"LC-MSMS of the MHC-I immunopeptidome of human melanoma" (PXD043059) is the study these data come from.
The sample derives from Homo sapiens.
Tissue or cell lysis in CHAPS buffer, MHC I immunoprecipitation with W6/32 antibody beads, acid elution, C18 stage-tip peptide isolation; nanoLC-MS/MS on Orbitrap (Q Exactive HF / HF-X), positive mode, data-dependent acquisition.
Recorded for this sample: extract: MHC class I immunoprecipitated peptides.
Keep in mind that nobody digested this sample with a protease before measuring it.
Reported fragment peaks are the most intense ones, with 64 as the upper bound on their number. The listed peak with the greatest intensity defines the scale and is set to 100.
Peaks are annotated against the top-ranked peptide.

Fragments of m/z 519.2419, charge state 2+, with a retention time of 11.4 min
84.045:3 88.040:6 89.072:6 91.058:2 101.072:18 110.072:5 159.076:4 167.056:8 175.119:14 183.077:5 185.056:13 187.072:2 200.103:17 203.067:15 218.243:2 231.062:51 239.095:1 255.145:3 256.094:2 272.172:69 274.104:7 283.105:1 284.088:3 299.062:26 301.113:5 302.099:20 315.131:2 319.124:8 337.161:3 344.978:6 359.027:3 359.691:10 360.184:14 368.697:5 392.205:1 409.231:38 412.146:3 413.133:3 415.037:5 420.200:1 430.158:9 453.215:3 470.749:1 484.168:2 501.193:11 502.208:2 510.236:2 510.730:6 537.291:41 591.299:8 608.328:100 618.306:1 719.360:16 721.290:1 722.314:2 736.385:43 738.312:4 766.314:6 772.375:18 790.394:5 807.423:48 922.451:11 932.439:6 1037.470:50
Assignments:
608.328 → y5
272.172 → y2
231.062 → b2
807.423 → y7
736.385 → y6
537.291 → y4
409.231 → y3
302.099 → b3
101.072 → imm. Q
200.103 → internal-AQ
719.360 → y6-NH3
203.067 → a2
360.184 → y6-NH3²⁺
175.119 → y1
922.451 → y8
501.193 → b5
430.158 → b4
591.299 → y5-NH3
274.104 → a3
510.730 → precursor-NH3²⁺
88.040 → a1
766.314 → b7
110.072 → imm. H
368.697 → y6²⁺
790.394 → y7-NH3
159.076 → internal-DA-CO
255.145 → y2-NH3
84.045 → imm. Q-NH3
453.215 → y8-NH3²⁺
413.133 → b4-NH3
337.161 → internal-AQH
284.088 → b3-H2O
412.146 → b4-H2O
315.131 → internal-DAQ
187.072 → internal-DA
510.236 → precursor-H2O²⁺
484.168 → b5-NH3
392.205 → y3-NH3
Candidates, best first:
1. DDAQAQHPR | 99%
Chemical formula: C41H64N16O16 | Monoisotopic mass: 1036.4686 Da | Precursor mass error: +0.6 ppm | Share of listed intensity explained: 76% | Bond coverage: 8 of 8 | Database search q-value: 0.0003